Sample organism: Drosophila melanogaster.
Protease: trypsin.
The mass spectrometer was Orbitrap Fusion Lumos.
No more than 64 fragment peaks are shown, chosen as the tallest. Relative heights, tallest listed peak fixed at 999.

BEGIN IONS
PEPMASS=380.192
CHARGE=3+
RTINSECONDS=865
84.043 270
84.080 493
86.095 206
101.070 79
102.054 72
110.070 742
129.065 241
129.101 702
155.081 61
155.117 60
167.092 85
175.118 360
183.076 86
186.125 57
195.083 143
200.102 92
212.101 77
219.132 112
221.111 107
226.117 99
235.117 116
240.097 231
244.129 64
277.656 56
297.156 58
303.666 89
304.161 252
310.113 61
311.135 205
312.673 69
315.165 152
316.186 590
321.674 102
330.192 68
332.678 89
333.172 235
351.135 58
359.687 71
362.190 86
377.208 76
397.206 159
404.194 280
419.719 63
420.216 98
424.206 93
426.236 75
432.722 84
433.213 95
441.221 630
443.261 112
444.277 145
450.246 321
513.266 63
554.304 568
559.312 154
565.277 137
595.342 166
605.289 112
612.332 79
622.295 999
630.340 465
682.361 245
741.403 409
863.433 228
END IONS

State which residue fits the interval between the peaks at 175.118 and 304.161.
The spacing comes out at 129.043. That corresponds to glutamate (E), residue mass 129.043.

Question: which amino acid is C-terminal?
R = arginine.

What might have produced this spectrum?
* EQQAQLHER (0.99)

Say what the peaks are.
E-H2O immonium = 84.043, L/I immonium = 86.095, Q immonium = 101.070, a1 = 102.054, H immonium = 110.070, y1 = 175.118, y3²⁺ = 221.111, b2-H2O = 240.097, y4²⁺ = 277.656, y2 = 304.161, y5-H2O²⁺ = 332.678, y5-NH3²⁺ = 333.172, y6²⁺ = 377.208, y7-NH3²⁺ = 432.722, y3 = 441.221, int(AQLH) = 450.246, y4 = 554.304, y5 = 682.361, y7-H2O = 863.433

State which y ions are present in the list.
y1, y2, y3, y4, y5 and y6.

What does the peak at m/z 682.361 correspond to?
That peak, m/z 682.361, is y5: the last 5 residues (QLHER), charge 1+.

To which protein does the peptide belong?
Transforming acidic coiled-coil protein, isoform K (tacc, A0A0B4JD97), residues 1172 to 1180 (other genes whose proteins hold it: 1).